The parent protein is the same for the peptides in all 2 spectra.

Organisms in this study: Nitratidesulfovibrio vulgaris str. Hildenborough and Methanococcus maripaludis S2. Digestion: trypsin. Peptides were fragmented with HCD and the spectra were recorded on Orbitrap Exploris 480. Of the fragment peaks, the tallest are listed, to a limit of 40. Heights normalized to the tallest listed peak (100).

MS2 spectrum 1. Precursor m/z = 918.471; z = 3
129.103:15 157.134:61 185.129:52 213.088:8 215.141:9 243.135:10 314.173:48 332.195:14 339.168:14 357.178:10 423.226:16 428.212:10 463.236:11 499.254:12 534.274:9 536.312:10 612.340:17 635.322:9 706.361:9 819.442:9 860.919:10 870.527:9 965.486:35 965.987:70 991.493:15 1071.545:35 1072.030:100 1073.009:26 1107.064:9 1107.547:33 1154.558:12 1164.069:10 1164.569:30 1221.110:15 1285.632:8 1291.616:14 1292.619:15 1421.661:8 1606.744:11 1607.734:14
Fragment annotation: 332.195: y3, 463.236: y4, 534.274: y5, 635.322: y6, 706.361: y7, 819.442: y8, 991.493: y10, 1154.558: y11, 1291.616: y12, 1606.744: y14, 965.486: y17^2, 1164.069: y21^2, 185.129: b2, 314.173: b3, 612.340: b6, 129.103: y1-H2O, 157.134: a2, 213.088: int(PD), 215.141: int(IE-CO), 243.135: int(IE), 339.168: int(ELN-H2O), 357.178: int(ELN), 423.226: int(PDPI), 536.312: int(PDPII), 965.987: y17^2 iso1, 1292.619: y12 iso1, 1607.734: y14 iso1
Peptide call: AIELNAPDPIIWEHYGDIATAMGQK
Probability correct: 90%

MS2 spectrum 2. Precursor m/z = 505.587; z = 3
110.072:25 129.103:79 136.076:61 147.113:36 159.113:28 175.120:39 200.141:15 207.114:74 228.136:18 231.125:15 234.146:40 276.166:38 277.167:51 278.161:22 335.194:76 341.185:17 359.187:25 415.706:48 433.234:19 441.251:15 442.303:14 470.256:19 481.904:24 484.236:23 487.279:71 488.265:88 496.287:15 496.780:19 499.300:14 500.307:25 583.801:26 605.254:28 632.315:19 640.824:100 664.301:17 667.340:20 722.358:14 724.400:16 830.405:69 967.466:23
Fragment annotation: 175.120: y1, 605.254: y5, 830.405: y7, 415.706: y7^2, 967.466: y8, 484.236: y8^2, 583.801: y10^2, 640.824: y11^2, 722.358: y12^2, 481.904: y12^3, 632.315: y11-NH3^2, 667.340: b6-H2O, 207.114: a2, 200.141: int(AK), 341.185: int(PKD), 110.072: Imm-H, 136.076: Imm-Y
Peptide call: AYNAKHPKDDEAR
Probability correct: 99%

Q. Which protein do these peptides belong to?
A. TPR domain protein (DVU_1583, Q72BQ1, Nitratidesulfovibrio vulgaris).

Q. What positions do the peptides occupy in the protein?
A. AYNAKHPKDDEAR (138-150), AIELNAPDPIIWEHYGDIATAMGQK (510-534).

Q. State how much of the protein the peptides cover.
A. The sequence coverage is 38 of 562 residues, equal to 7%.